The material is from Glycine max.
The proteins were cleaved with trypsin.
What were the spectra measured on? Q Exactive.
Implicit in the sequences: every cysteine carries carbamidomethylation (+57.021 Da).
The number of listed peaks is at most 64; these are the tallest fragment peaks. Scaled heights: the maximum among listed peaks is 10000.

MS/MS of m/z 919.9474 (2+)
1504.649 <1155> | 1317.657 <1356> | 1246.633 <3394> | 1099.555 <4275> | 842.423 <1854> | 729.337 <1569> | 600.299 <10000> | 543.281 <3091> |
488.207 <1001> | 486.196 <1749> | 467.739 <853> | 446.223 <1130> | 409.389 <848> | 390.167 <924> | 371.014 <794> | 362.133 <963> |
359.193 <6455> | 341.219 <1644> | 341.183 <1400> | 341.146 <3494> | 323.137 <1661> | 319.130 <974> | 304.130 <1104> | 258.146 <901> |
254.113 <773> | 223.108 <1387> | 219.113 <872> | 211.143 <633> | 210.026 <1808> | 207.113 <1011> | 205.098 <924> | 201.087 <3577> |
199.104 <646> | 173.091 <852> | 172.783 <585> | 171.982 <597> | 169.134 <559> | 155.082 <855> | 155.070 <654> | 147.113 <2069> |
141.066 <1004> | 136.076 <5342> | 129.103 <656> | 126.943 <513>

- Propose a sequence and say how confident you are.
  EAASYAFGSILEGPSPDK - 0.99

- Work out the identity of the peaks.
  600.299 [y6] | 359.193 [y3] | 136.076 [imm. Y] | 1099.555 [y11] | 201.087 [b2] | 341.146 [b4-18] | 1246.633 [y12] | 543.281 [y5] | 147.113 [y1] | 842.423 [y8] | 729.337 [y7] | 341.183 [y3-18] | 1317.657 [y13] | 446.223 [y4] | 205.098 [int FG] | 258.146 [int GSI] | 219.113 [int AF] | 155.082 [int GP] | 173.091 [a2] | 254.113 [b3-18] | 129.103 [y1-18]

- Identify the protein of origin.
  Importin N-terminal domain-containing protein (LOC100785130, I1KAV1), residues 385 to 402 (not unique: other genes encoding it, 1).

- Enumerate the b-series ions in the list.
  b2.

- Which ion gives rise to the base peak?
  Ion y6 is the peak at m/z 600.299: the last 6 residues (GPSPDK), charge 1+.